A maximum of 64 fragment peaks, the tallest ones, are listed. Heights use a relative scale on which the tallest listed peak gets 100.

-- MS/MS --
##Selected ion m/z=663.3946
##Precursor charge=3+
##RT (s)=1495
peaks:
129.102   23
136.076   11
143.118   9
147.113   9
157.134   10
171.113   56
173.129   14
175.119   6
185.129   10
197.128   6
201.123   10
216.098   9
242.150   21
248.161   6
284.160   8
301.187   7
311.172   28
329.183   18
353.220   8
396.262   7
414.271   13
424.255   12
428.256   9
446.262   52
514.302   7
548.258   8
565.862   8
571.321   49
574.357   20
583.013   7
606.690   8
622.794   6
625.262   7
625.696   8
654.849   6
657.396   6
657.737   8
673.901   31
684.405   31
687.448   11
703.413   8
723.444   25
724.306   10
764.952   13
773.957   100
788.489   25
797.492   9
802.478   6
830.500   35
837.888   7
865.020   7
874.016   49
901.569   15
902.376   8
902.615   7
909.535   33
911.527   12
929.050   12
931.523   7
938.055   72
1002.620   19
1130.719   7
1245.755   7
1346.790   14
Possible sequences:
1. LGASITVTDKTLTIKPTTK (confidence 0.99)
Molecular formula: C88H158N22O29 | Calculated monoisotopic mass: 1987.1565 Da | Precursor mass error: +2.7 ppm | Share of listed intensity explained: 65% | Bonds covered: 16 of 18 | Protein: 3-phosphoshikimate 1-carboxyvinyltransferase (aroA, F0RDQ4) | Position in protein: 334-352 | Organism: Cellulophaga lytica | Order not fixed by the main ion series: T6-V7, P16-T17
What each peak is:
- y1-H2O+, 129.102
- a2+, 143.118
- y1+, 147.113
- b2+, 171.113
- int(SI-CO), 173.129
- int(SI), 201.123
- int(GAS), 216.098
- b3+, 242.150
- y2+, 248.161
- a4+, 301.187
- b4-H2O+, 311.172
- b4+, 329.183
- b5-H2O+, 424.255
- y4-H2O+, 428.256
- y4+, 446.262
- y10++, 565.862
- y5+, 574.357
- y16+++, 583.013
- y17+++, 606.690
- y18+++, 625.696
- precursor-H2O+++, 657.396
- y12++, 673.901
- y6+, 687.448
- y14-H2O++, 764.952
- y14++, 773.957
- y7+, 788.489
- y15++, 830.500
- y16-H2O++, 865.020
- y16++, 874.016
- y8+, 901.569
- y17++, 909.535
- y9+, 1002.620
- y10+, 1130.719
- y11+, 1245.755
- y12+, 1346.790
Probable co-eluting peptide: GDGGQNLIGPEIR, charge 2, m/z 663.35; its peaks: y1+ 175.119, y4+ 514.302, y5+ 571.321, y6+ 684.405, y7+ 797.492, y8+ 911.527

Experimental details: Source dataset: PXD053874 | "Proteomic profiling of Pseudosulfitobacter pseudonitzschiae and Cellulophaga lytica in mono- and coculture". The study's record names Cellulophaga lytica and Pseudosulfitobacter pseudonitzschiae. The sample: material: cells from agar colonies; medium: RMAR agar (1.2% agar). Protease: trypsin. Spectra were recorded on Orbitrap Exploris 480 using HCD fragmentation.